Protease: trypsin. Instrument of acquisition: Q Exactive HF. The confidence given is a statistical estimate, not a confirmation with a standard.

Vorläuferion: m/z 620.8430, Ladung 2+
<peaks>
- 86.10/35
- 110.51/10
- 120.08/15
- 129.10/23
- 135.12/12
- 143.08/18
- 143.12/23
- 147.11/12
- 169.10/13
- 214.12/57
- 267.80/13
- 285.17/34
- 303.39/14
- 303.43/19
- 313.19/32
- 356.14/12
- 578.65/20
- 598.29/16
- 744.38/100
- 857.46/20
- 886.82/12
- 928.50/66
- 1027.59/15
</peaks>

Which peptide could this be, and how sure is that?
{"AAAVALPEEELK": "99%"}

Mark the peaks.
147.11 (y1), 744.38 (y6), 857.46 (y7), 928.50 (y8), 143.08 (b2), 214.12 (b3), 313.19 (b4), 129.10 (y1-H2O), 86.10 (Imm-L/I)

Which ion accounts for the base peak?
The signal at m/z 744.38 corresponds to y6, namely the last 6 residues (PEEELK), charge 1+.

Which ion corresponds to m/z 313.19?
At m/z 313.19 the ion is b4, which denotes the first 4 residues (AAAV), charge 1+.

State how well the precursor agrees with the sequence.
theoretical_mz=620.8428; error=+0.3 ppm.